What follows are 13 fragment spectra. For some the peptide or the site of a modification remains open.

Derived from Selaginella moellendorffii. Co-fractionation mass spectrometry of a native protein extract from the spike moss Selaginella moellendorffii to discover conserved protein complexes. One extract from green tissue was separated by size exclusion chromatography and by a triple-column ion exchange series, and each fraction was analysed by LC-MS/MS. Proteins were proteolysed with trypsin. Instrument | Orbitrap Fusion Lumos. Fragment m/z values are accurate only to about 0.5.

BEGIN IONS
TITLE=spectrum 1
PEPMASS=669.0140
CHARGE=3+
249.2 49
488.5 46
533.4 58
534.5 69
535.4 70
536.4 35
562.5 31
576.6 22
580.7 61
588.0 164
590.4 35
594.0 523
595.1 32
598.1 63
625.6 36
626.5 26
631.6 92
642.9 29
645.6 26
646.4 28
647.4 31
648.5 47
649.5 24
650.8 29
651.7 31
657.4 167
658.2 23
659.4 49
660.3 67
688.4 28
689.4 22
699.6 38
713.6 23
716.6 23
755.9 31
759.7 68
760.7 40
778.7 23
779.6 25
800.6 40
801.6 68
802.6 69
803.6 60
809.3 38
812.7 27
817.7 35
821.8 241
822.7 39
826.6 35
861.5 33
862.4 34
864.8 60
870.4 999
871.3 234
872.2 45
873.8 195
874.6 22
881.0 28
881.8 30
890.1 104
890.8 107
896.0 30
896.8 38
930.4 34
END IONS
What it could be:
#1 ILHSDDIQEHTLDVEIK (high)
Fragment assignments: y15 3+ = 594.0, y14 2+ = 821.8, b15 2+ = 873.8, y15-H2O 3+ or y15-NH3 3+ = 588.0, y15 2+ = 890.1, y16 3+ = 631.6

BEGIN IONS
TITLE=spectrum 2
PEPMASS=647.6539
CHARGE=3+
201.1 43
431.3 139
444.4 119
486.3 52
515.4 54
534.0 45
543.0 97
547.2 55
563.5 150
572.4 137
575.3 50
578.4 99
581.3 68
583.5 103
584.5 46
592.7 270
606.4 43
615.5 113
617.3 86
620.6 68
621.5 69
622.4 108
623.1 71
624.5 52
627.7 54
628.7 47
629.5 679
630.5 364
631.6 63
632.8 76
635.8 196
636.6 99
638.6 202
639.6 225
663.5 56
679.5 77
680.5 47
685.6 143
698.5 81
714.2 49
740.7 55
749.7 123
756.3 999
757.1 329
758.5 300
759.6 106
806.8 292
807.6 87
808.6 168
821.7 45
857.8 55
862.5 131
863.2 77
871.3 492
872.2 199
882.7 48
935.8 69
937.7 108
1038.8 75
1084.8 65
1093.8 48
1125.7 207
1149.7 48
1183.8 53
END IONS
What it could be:
#1 AEETPAVKEEVEGGAPEAK (very high)
Fragment assignments: y15 2+ = 756.3, y7 = 629.5, y17 2+ = 871.3, y7 13C = 630.5, y8 = 758.5, y16 2+ = 806.8, b11 2+ = 592.7, b8-H2O = 808.6, b13 2+ = 685.6, b4 = 431.3, y6 = 572.4, b15 2+ = 749.7, y4 = 444.4, y12 2+ = 622.4, y8 13C = 759.6, b11-H2O 2+ = 583.5, b10 2+ = 543.0, b7 or y14-H2O 2+ = 698.5, y18 2+ = 935.8, b10 = 1084.8, y5 = 515.4, b11 = 1183.8, b2 = 201.1

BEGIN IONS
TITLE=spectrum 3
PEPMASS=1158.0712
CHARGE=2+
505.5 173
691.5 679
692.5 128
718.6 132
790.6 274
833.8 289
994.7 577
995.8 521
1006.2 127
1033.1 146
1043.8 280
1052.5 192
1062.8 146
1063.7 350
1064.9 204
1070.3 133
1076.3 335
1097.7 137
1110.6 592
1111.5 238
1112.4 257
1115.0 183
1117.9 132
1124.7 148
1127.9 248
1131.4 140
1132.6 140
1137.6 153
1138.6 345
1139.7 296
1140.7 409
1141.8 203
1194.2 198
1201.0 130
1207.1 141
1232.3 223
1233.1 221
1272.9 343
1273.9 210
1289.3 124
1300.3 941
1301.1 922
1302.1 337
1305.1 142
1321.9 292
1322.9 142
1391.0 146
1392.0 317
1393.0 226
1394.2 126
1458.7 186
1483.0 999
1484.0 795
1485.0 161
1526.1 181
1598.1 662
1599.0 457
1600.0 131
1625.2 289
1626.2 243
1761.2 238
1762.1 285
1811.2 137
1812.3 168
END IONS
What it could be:
#1 VLLTQYDPLDYGFVWSENR (very high)
Fragment assignments: y12 = 1483.0, y12 13C = 1484.0, y5 = 691.5, y13 = 1598.1, y8 = 994.7, y13 13C = 1599.0, b10-H2O or y9-NH3 = 1140.7, y10 = 1272.9, b11 = 1321.9, b14 = 1625.2, b7 = 833.8, y14 13C = 1762.1, b9 = 1043.8, y6 = 790.6, b14 13C = 1626.2, y14 = 1761.2, y10 13C = 1273.9, b13 = 1526.1, y4 = 505.5, b15 13C = 1812.3, b11 13C = 1322.9, b15 = 1811.2, b6 = 718.6, y5 13C = 692.5

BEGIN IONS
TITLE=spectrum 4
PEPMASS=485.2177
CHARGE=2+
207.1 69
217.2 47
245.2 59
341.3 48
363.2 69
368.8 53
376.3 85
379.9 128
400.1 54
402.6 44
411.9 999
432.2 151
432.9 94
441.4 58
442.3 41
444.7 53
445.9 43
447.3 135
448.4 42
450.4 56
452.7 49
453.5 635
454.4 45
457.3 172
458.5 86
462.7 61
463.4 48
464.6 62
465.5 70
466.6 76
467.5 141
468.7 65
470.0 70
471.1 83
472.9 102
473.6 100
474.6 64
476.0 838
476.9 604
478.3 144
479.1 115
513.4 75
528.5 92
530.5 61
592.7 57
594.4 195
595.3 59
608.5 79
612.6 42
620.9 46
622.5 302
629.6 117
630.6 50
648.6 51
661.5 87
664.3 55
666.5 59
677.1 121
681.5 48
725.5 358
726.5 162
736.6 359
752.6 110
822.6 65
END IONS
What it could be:
#1 FPMM(ox)ANSR (moderate)
#2 FPM(ox)MANSR (very low)
The site of the modification is ambiguous.
Fragment assignments (best match): y7 2+ = 411.9, precursor-H2O 2+ = 476.0, y6 = 725.5, y5 or b5 = 594.4, y6 13C = 726.5, y4 = 447.3, b3 or y3 = 376.3, a2 = 217.2, y4 13C = 448.4

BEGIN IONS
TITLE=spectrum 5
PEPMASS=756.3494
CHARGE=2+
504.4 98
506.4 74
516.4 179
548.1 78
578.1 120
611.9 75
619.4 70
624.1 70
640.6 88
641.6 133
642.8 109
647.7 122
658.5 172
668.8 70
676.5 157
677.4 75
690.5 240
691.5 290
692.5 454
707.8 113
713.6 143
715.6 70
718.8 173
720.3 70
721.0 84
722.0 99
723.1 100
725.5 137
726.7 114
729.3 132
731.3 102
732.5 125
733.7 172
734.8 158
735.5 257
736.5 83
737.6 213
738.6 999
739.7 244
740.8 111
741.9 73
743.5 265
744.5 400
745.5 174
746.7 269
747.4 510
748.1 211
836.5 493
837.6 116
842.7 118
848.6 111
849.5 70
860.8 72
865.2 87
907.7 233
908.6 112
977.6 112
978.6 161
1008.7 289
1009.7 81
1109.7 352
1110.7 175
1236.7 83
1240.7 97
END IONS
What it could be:
#1 SAIMTTATTQDDEK (very high)
Fragment assignments: precursor-H2O 2+ = 747.4, y7 = 836.5, y10 = 1109.7, y9 = 1008.7, y6 = 735.5, y8 = 907.7, y10 13C = 1110.7, b7-H2O = 658.5, b7 = 676.5, y7 13C = 837.6, y8 13C = 908.6, b5 = 504.4, y11 = 1240.7, b12 = 1236.7, y6 13C = 736.5, y9 13C = 1009.7, y11-H2O 2+ = 611.9, y4 = 506.4

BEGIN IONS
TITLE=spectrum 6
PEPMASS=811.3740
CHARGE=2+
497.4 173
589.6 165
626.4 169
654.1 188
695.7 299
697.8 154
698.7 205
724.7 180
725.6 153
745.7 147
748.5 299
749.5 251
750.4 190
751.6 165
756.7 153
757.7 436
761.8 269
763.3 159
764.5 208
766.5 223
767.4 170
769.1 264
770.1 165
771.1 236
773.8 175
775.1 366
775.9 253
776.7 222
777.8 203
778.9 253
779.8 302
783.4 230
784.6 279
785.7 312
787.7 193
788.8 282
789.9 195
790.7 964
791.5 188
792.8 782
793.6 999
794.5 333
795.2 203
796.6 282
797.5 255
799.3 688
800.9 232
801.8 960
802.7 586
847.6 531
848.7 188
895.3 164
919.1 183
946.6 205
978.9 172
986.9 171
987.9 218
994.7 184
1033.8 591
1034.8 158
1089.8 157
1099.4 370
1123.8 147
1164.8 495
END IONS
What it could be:
#1 TGAEVMSVVNEDENK (high)
Fragment assignments: y9 = 1033.8, y7 = 847.6, y10 = 1164.8, y6 = 748.5, y8 = 946.6, y7 13C = 848.7, b6 = 589.6, y9 13C = 1034.8

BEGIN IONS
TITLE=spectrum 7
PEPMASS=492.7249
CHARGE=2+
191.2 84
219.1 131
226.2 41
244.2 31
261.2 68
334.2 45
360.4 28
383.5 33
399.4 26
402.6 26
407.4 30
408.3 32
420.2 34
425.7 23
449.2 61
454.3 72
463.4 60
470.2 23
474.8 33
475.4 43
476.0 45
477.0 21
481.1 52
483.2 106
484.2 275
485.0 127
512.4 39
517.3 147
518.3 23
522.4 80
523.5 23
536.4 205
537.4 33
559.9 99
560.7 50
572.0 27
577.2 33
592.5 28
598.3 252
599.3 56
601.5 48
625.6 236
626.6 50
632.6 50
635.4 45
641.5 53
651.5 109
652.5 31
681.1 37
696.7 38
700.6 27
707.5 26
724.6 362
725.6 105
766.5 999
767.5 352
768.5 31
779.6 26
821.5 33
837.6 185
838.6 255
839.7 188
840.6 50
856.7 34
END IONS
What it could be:
#1 FADENFNK (very high)
Fragment assignments: y6 = 766.5, b6 = 724.6, y6 13C = 767.5, precursor-H2O 2+ = 484.2, b7 = 838.6, y7 = 837.6, y5 = 651.5, b6 13C = 725.6, a2 = 191.2, y4 = 522.4, b4 = 463.4, b7-NH3 = 821.5, y3 = 408.3, y5 13C = 652.5, b6-NH3 = 707.5, y4 13C = 523.5

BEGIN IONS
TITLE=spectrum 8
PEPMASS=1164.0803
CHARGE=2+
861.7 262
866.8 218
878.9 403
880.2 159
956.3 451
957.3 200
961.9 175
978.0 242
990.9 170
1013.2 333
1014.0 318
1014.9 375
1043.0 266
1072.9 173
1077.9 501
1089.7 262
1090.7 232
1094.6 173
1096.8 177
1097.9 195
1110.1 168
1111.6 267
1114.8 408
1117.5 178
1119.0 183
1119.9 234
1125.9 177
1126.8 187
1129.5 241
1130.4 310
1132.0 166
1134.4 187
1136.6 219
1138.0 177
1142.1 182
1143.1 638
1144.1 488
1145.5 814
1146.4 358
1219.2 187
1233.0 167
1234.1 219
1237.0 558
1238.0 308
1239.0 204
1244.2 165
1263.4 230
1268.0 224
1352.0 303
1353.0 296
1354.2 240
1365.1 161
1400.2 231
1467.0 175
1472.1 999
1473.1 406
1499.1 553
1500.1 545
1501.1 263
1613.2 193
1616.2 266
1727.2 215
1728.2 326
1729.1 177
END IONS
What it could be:
#1 GFSVSAYGSPPSTVEPFLIDEK (low)
Fragment assignments: y7 = 861.7, y9 = 1089.7

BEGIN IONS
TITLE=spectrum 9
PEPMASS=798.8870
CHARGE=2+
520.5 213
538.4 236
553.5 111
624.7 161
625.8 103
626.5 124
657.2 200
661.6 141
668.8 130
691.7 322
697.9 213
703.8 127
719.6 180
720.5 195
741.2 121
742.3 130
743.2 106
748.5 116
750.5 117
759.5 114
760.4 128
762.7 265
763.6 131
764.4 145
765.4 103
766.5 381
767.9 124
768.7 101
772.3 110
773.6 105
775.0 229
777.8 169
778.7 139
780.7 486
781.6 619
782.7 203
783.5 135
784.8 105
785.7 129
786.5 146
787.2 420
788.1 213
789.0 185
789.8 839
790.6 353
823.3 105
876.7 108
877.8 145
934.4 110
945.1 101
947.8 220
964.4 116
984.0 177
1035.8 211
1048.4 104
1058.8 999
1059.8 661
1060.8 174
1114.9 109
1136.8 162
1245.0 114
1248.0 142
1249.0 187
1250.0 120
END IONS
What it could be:
#1 AM(ox)ELTGSEFQQALR (high)
Fragment assignments: precursor-H2O 2+ = 789.8, y10 = 1136.8, b9-H2O = 964.4

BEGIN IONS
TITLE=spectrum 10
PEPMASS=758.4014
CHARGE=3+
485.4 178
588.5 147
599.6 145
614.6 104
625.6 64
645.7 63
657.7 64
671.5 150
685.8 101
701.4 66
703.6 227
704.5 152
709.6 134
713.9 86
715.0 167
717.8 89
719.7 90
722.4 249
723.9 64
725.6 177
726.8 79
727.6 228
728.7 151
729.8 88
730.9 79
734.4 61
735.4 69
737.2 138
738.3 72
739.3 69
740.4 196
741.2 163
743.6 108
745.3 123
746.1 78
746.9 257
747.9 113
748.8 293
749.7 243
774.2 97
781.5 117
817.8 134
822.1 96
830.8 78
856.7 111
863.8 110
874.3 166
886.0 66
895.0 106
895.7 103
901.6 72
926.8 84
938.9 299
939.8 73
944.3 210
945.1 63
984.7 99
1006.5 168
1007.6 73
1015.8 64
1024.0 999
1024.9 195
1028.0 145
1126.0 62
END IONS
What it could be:
#1 VQGIELLDGHQVQELEPNVR (very high)
Fragment assignments: y18 2+ = 1024.0, y12 2+ = 703.6, y4 = 485.4, y15 2+ = 874.3, y14 2+ = 817.8, b13 2+ = 709.6, b16 2+ = 895.0, b14 2+ = 774.2, b7-H2O = 735.4, b16-H2O 2+ = 886.0

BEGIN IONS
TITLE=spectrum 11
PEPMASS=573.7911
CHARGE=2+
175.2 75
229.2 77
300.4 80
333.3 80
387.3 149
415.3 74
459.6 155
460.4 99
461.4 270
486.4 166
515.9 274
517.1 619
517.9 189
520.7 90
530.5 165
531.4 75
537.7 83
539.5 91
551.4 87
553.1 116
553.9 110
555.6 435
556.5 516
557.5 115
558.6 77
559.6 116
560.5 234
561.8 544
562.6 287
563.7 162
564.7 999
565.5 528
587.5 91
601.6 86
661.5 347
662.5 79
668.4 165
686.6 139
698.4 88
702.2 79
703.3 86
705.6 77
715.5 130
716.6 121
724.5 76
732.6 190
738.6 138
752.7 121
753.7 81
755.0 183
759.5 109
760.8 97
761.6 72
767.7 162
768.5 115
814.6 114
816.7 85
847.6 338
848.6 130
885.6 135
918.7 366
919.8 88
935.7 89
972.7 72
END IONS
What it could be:
#1 DLADATVQASR (very high)
Fragment assignments: precursor-H2O 2+ = 564.7, y9 = 918.7, y6 = 661.5, y8 = 847.6, y4 = 461.4, y5 = 560.5, y7 = 732.6, b5 = 486.4, b7-H2O = 668.4, a4 = 387.3, b7 = 686.6, b9 = 885.6, y7-NH3 = 715.5, y8 13C = 848.6, b8 = 814.6, b6 = 587.5, y9 13C = 919.8, b3 = 300.4, y3 = 333.3, y6 13C = 662.5, b2 = 229.2, y1 = 175.2, b4 = 415.3, b10 = 972.7

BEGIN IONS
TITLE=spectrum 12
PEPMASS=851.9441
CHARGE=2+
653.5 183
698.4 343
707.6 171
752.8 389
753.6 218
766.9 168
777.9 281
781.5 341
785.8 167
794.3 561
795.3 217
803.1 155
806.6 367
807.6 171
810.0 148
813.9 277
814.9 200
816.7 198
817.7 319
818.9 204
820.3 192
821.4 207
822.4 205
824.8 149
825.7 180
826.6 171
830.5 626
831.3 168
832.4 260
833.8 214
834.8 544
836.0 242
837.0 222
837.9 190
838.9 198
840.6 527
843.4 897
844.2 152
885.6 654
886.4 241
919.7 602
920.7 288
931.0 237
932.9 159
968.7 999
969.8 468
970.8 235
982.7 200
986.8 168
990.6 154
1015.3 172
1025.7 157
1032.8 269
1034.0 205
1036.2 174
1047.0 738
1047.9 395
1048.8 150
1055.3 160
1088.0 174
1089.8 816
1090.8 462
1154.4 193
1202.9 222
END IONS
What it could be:
#1 EEELLGILVDDDSKK (high)
Fragment assignments: precursor-H2O 2+ = 843.4, y10 = 1089.8, y8 = 919.7, y10 13C = 1090.8, y7 = 806.6, y8 13C = 920.7, y9 = 1032.8, y11 = 1202.9, y9 13C = 1034.0, b6-H2O = 653.5, y7 13C = 807.6, y6 = 707.6

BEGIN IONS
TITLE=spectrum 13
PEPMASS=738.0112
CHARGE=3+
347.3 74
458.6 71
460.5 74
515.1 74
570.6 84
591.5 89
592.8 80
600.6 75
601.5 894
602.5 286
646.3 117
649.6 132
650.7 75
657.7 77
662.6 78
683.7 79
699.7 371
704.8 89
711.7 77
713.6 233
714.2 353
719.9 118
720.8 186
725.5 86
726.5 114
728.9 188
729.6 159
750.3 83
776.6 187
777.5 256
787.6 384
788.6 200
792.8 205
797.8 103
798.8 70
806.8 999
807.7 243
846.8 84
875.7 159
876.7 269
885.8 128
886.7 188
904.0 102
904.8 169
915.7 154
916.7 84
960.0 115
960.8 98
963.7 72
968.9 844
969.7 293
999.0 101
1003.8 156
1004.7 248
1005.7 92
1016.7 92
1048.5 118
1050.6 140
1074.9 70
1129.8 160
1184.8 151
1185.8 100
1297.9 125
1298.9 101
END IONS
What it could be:
#1 IYEDYYHSLLQGEPEEAR (high)
Fragment assignments: b13 2+ = 806.8, y5 = 601.5, y16 2+ = 968.9, y7 = 787.6, y5 13C = 602.5, b11 2+ or y6-NH3 = 713.6, y7 13C = 788.6, y8 = 915.7, b9 = 1184.8, b10 2+ = 649.6, b10 = 1297.9, y16 3+ = 646.3, y15 2+ = 904.0, b10 13C = 1298.9, b9 13C = 1185.8, y8 13C = 916.7, b9 2+ = 592.8, y12 2+ = 683.7, y9 2+ = 515.1, y8 2+ = 458.6